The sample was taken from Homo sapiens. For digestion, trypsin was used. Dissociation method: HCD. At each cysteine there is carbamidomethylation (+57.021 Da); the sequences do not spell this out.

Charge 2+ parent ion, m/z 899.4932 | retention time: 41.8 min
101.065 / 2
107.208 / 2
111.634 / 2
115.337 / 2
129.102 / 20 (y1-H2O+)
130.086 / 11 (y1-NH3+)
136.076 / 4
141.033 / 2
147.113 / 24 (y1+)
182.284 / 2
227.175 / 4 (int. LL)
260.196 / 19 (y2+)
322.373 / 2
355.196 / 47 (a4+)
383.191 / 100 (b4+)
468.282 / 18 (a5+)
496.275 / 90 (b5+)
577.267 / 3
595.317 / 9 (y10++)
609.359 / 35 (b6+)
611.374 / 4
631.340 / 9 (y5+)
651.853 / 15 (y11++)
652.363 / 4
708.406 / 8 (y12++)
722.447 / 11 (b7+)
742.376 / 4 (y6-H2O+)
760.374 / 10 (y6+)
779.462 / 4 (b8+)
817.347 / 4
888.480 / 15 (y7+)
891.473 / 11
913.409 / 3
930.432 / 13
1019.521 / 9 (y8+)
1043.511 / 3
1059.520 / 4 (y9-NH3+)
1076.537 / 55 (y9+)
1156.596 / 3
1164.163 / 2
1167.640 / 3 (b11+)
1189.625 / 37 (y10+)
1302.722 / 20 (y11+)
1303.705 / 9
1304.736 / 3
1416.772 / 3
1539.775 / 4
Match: (pyro)-QTGLLLLGMKENQELK
Estimated confidence: 99%
Formula: C79H136N20O25S
Calculated monoisotopic mass: 1796.9706 Da
Matched intensity: 87%
Backbone bonds with an ion: 10 of 15
From protein: Peroxisomal sarcosine oxidase (PIPOX, Q9P0Z9)
Position in protein: 89-104
Organism: Homo sapiens
Residues whose order the peaks leave open: Q1-L4, N12-E14